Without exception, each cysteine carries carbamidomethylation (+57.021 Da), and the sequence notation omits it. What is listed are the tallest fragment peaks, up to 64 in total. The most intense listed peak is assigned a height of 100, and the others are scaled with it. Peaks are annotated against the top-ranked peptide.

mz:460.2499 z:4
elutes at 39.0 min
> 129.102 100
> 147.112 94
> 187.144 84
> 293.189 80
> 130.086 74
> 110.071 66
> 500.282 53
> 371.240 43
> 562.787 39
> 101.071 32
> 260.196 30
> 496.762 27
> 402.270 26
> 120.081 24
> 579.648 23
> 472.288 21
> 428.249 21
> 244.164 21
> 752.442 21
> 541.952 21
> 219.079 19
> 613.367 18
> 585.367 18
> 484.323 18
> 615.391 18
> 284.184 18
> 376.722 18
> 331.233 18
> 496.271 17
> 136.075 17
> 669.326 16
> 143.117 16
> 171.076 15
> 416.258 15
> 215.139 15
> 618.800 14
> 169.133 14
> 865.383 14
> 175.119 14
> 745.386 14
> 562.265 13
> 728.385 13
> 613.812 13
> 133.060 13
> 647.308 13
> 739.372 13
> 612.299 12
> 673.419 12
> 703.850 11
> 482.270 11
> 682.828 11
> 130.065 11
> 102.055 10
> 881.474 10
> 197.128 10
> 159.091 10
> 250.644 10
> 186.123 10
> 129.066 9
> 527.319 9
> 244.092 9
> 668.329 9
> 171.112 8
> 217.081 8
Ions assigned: 147.112 (y_1), 260.196 (y_2), 331.233 (y_3), 402.270 (y_4), 752.442 (y_7), 376.722 (y_7(2+)), 881.474 (y_8), 562.787 (y_10(2+)), 541.952 (y_14(3+)), 579.648 (y_15(3+)), 215.139 (b_2), 371.240 (b_3), 186.123 (b_3(2+)), 500.282 (b_4), 250.644 (b_4(2+)), 613.367 (b_5), 612.299 (b_10(2+)), 669.326 (b_11(2+)), 129.102 (y_1-18), 130.086 (y_1-17), 496.271 (y_9-18(2+)), 496.762 (y_9-17(2+)), 197.128 (b_2-18), 482.270 (b_4-18), 187.144 (a_2), 472.288 (a_4), 585.367 (a_5), 143.117 (VA-28 internal), 171.112 (VA internal), 217.081 (TD internal), 244.092 (DQ internal), 101.071 (Q immonium), 102.055 (E immonium), 110.071 (H immonium)
Top candidate: TLREITDQEHNVAALK
Match confidence: secure
Modifications: none | Calculated monoisotopic mass: 1836.9694 Da | Explained intensity: 67% | Bond coverage: 14 of 15 | Protein match: Tektin-4 (TEKT4, Q8WW24) | Measured neutral mass: 1836.970 Da | Residues the ladder does not order: D7-Q8

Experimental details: The material is from Homo sapiens. Sample details: material: ejaculated spermatozoa. Digestion protease: trypsin. Fragmentation: HCD.